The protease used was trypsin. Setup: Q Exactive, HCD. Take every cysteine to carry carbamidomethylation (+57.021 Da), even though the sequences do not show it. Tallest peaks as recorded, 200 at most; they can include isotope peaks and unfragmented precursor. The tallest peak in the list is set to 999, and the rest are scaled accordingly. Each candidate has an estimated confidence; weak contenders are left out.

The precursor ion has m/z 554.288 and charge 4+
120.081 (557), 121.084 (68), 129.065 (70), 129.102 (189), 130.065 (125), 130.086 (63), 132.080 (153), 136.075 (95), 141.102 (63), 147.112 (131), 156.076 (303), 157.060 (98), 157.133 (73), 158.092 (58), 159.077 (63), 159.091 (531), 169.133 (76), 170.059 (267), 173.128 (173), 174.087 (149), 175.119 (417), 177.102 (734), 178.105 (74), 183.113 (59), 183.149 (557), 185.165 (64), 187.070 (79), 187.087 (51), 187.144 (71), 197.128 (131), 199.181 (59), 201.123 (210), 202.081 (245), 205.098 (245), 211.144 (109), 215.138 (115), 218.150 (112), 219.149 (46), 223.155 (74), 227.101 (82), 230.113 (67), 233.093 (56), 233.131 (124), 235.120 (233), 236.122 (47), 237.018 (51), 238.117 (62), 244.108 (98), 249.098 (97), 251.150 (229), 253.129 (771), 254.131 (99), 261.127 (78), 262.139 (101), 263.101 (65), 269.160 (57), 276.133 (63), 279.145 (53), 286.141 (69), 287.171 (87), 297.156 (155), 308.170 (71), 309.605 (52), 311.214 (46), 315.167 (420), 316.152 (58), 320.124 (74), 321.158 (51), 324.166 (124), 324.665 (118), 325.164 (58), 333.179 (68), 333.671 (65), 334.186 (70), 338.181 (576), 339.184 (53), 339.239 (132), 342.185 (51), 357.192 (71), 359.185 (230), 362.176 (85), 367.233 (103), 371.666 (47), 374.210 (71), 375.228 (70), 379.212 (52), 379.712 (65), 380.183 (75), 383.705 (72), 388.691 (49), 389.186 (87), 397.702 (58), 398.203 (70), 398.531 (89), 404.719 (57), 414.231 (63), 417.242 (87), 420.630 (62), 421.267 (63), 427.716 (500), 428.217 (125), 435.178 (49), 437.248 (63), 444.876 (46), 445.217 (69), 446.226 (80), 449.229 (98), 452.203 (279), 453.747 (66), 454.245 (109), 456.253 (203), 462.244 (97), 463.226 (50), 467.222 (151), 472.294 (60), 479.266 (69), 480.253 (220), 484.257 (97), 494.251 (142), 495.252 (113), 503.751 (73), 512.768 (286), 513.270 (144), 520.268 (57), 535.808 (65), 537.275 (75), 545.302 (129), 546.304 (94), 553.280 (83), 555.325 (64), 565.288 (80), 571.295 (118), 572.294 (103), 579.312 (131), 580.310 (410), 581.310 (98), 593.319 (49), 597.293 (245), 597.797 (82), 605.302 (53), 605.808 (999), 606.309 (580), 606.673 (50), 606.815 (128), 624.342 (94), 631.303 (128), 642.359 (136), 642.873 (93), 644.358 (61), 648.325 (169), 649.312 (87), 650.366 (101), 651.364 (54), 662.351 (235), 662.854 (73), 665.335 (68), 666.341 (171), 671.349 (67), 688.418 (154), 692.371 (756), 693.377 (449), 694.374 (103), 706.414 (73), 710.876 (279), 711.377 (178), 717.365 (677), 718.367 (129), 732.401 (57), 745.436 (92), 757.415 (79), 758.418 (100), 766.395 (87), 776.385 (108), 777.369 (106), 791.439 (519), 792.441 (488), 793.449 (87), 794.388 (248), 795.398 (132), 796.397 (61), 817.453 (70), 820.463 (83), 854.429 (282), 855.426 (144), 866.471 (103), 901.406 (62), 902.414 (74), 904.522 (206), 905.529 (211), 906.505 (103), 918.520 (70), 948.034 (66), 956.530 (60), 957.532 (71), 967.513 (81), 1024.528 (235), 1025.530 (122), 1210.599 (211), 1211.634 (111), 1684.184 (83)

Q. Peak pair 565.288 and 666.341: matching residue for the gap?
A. The residue matching the gap of 101.053 is threonine (T), residue mass 101.048.

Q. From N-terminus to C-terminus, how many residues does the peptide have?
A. 17 residues in total.

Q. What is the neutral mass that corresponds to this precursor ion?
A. Computed: 2213.123 Da. Method: (m/z − 1.00728) × 4.

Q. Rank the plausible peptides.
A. WQHLTQPIWGLHHLEYR (confident)

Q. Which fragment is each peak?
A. imm. Y at 136.08; y1-NH3 at 158.09; imm. W at 159.09; y1 at 175.12; internal-GLH at 308.17; y2-NH3 at 321.16; b5(2+) at 333.67; y2 at 338.18; y2 iso1 at 339.18; y8(3+) at 342.19; internal-IWG at 357.19; y5(2+) at 359.19; b6-H2O(2+) at 388.69; b6-NH3(2+) at 389.19; b6(2+) at 397.70; y6(2+) at 427.72; y6(2+) iso1 at 428.22; b3-NH3 at 435.18; b7(2+) at 446.23; b3 at 452.20; internal-PIWG at 454.25; y3 at 467.22; internal-QHLT at 480.25; y7(2+) at 484.26; b8-NH3(2+) at 494.25; y8(2+) at 512.77; y8(2+) iso1 at 513.27; b4 at 565.29; y4 at 580.31; y4 iso1 at 581.31; y9-NH3(2+) at 597.29; y9-NH3(2+) iso1 at 597.80; y9(2+) at 605.81; y9(2+) iso1 at 606.31; y9(2+) iso2 at 606.82; b5-H2O at 648.33; b5-NH3 at 649.31; y10(2+) at 662.35; y10(2+) iso1 at 662.85; b5 at 666.34; y11(2+) at 710.88; y11(2+) iso1 at 711.38; y5 at 717.37; y5 iso1 at 718.37; y12-NH3(2+) at 766.40; b6-H2O at 776.39; b6-NH3 at 777.37; b6 at 794.39; b6 iso1 at 795.40; b6 iso2 at 796.40; y6 at 854.43; y6 iso1 at 855.43; y7 at 967.51; y8 at 1024.53; y8 iso1 at 1025.53; y9 at 1210.60

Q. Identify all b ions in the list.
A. b3, b4, b5, b6 and b7.